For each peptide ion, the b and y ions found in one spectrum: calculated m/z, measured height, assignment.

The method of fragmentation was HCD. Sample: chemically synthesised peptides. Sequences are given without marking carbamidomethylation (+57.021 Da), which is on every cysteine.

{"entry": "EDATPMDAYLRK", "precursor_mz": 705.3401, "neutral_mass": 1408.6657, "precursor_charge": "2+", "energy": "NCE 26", "x": [147.113, 245.077, 303.214, 316.114, 416.298, 417.162, 497.263, 547.787, 579.361, 583.305, 640.819, 650.398, 760.282, 765.425, 896.466, 993.519, 1094.566, 1165.603, 1263.567], "relInt": [1, 7, 3, 15, 2, 16, 43, 14, 4, 14, 5, 10, 2, 8, 5, 100, 6, 3, 1], "ann": ["y_1", "b_2", "y_2", "b_3", "y_3", "b_4", "y_8²⁺", "y_9²⁺", "y_4", "y_10²⁺", "y_11²⁺", "y_5", "b_7", "y_6", "y_7", "y_8", "y_9", "y_10", "b_11"]}

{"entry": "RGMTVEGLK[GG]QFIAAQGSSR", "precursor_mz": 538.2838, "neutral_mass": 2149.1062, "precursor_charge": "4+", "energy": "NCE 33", "x": [173.089, 175.119, 262.151, 267.635, 303.154, 337.668, 345.170, 349.183, 366.179, 406.204, 446.218, 534.263, 543.790, 545.286, 605.300, 607.819, 646.335, 653.847, 674.329, 676.337, 681.353, 710.389, 731.350, 737.895, 773.414, 789.421, 844.435, 936.490, 1064.548, 1086.572, 1214.631], "relInt": [5, 11, 5, 5, 5, 2, 5, 9, 3, 87, 26, 63, 7, 38, 54, 20, 5, 4, 32, 100, 31, 3, 22, 8, 6, 10, 49, 8, 4, 6, 3], "ann": ["b_3²⁺", "y_1", "y_2", "y_5²⁺", "y_6²⁺", "b_6²⁺", "b_3", "y_3", "b_7²⁺", "y_4", "b_4", "y_5", "b_9²⁺", "b_5", "y_6", "b_10²⁺", "y_17³⁺", "y_11²⁺", "b_6", "y_7", "b_11²⁺", "y_12²⁺", "b_7", "b_12²⁺", "b_13²⁺", "y_8", "b_8", "y_9", "y_10", "b_9", "b_10"]}

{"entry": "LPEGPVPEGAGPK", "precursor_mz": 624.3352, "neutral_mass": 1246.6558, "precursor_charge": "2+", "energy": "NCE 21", "x": [211.144, 244.166, 301.187, 328.174, 340.187, 397.208, 426.235, 429.246, 454.745, 519.267, 567.793, 593.329, 655.341, 754.409, 819.425, 851.462, 908.484, 947.483, 1004.505, 1037.526, 1134.579], "relInt": [13, 1, 2, 1, 16, 12, 2, 4, 1, 9, 100, 18, 29, 1, 2, 17, 22, 2, 1, 16, 2], "ann": ["b_2", "y_2", "y_3", "y_7²⁺", "b_3", "b_4", "y_9²⁺", "y_5", "y_10²⁺", "y_11²⁺", "y_12²⁺", "b_6", "y_7", "y_8", "b_8", "y_9", "y_10", "b_10", "b_11", "y_11", "y_12"]}

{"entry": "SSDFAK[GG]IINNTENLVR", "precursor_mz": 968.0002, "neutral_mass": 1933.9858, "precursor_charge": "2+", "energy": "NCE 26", "x": [175.119, 274.187, 290.098, 387.271, 437.167, 501.314, 508.204, 630.357, 714.402, 731.405, 749.920, 750.342, 823.455, 845.448, 863.426, 880.968, 959.490, 976.510, 1072.575, 1090.553, 1185.659, 1427.797, 1760.881], "relInt": [13, 8, 3, 4, 4, 6, 13, 6, 17, 10, 13, 32, 13, 18, 30, 10, 100, 25, 72, 3, 58, 14, 3], "ann": ["y_1", "y_2", "b_3", "y_3", "b_4", "y_4", "b_5", "y_5", "y_11²⁺", "y_6", "y_12²⁺", "b_6", "y_13²⁺", "y_7", "b_7", "y_14²⁺", "y_8", "b_8", "y_9", "b_9", "y_10", "y_11", "b_15"]}

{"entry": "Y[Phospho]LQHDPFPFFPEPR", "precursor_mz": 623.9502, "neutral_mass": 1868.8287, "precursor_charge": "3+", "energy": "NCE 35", "x": [175.119, 249.637, 272.172, 357.121, 369.136, 401.214, 417.663, 445.232, 491.197, 498.267, 622.238, 645.336, 737.265, 792.404, 834.318, 889.457, 981.387, 1225.508], "relInt": [14, 10, 97, 2, 3, 7, 9, 4, 2, 90, 16, 58, 100, 47, 28, 75, 49, 4], "ann": ["y_1", "y_4²⁺", "y_2", "b_2", "b_5²⁺", "y_3", "b_6²⁺", "y_7²⁺", "b_7²⁺", "y_4", "b_4", "y_5", "b_5", "y_6", "b_6", "y_7", "b_7", "b_9"]}

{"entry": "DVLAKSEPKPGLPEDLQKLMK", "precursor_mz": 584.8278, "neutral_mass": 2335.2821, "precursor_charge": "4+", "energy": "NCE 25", "x": [147.113, 215.103, 456.923, 531.973, 670.375, 684.881, 708.070, 731.401, 743.393, 788.914], "relInt": [25, 50, 25, 100, 50, 100, 75, 25, 25, 25], "ann": ["y_1", "b_2", "y_12³⁺", "y_14³⁺", "y_18³⁺", "y_12²⁺", "y_19³⁺", "b_14²⁺", "b_7", "b_15²⁺"]}

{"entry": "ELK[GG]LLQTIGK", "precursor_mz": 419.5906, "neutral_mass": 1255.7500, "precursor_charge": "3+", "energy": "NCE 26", "x": [147.113, 204.134, 209.637, 243.134, 273.666, 317.218, 330.208, 356.224, 418.266, 485.272, 507.819, 546.325, 598.356, 659.409, 711.440, 772.493], "relInt": [10, 62, 4, 9, 7, 30, 4, 21, 100, 9, 21, 92, 19, 27, 8, 7], "ann": ["y_1", "y_2", "y_4²⁺", "b_2", "y_5²⁺", "y_3", "y_6²⁺", "b_5²⁺", "y_4", "b_3", "y_8²⁺", "y_5", "b_4", "y_6", "b_5", "y_7"]}

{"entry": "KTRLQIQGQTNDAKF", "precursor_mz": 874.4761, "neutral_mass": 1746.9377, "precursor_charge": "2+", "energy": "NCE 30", "x": [294.181, 365.218, 386.251, 480.245, 594.288, 627.394, 634.857, 692.371, 695.336, 727.889, 740.478, 759.905, 791.937, 810.429, 868.536, 880.416, 925.558, 1008.474, 1053.616, 1121.559, 1154.664, 1268.707, 1383.734, 1454.771], "relInt": [48, 37, 9, 11, 9, 16, 6, 66, 11, 42, 21, 4, 100, 10, 42, 15, 8, 8, 20, 5, 5, 8, 40, 18], "ann": ["y_2", "y_3", "b_3", "y_4", "y_5", "b_5", "b_11²⁺", "b_12²⁺", "y_6", "b_13²⁺", "b_6", "y_13²⁺", "b_14²⁺", "y_14²⁺", "b_7", "y_8", "b_8", "y_9", "b_9", "y_10", "b_10", "b_11", "b_12", "b_13"]}

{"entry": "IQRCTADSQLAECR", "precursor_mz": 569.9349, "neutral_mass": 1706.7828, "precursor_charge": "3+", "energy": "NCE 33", "x": [175.119, 242.150, 268.118, 324.660, 330.168, 335.150, 365.687, 398.251, 423.200, 464.192, 466.716, 530.746, 535.229, 558.282, 587.288, 648.313, 659.329, 730.366, 733.827, 776.372, 797.857, 845.393, 863.404, 932.425, 978.431, 1060.484], "relInt": [7, 6, 2, 2, 2, 29, 2, 3, 16, 28, 9, 7, 100, 3, 2, 63, 6, 11, 6, 8, 6, 24, 8, 9, 6, 15], "ann": ["y_1", "b_2", "y_4²⁺", "y_5²⁺", "b_5²⁺", "y_2", "b_6²⁺", "b_3", "b_7²⁺", "y_3", "b_8²⁺", "b_9²⁺", "y_4", "b_4", "b_10²⁺", "y_5", "b_5", "b_6", "y_12²⁺", "y_6", "y_13²⁺", "b_7", "y_7", "b_8", "y_8", "b_9"]}

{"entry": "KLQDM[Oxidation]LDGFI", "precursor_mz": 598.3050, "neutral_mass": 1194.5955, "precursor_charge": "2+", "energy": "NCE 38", "x": [132.102, 242.186, 279.170, 316.657, 370.245, 430.713, 485.272, 632.307, 745.391, 860.418, 917.440, 1064.508], "relInt": [100, 9, 25, 8, 20, 1, 28, 22, 14, 11, 22, 5], "ann": ["y_1", "b_2", "y_2", "b_5²⁺", "b_3", "b_7²⁺", "b_4", "b_5", "b_6", "b_7", "b_8", "b_9"]}

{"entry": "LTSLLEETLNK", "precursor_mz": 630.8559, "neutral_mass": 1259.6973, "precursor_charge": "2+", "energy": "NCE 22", "x": [147.113, 215.139, 261.156, 302.171, 374.240, 415.255, 423.732, 475.287, 480.274, 523.790, 528.339, 574.314, 604.330, 657.382, 733.373, 786.424, 846.457, 887.472, 959.541, 1000.556, 1046.573, 1114.599, 1147.620], "relInt": [11, 100, 26, 15, 11, 32, 6, 19, 2, 25, 26, 13, 33, 10, 83, 6, 74, 4, 19, 3, 98, 3, 14], "ann": ["y_1", "b_2", "y_2", "b_3", "y_3", "b_4", "y_7²⁺", "y_4", "y_8²⁺", "y_9²⁺", "b_5", "y_10²⁺", "y_5", "b_6", "y_6", "b_7", "y_7", "b_8", "y_8", "b_9", "y_9", "b_10", "y_10"]}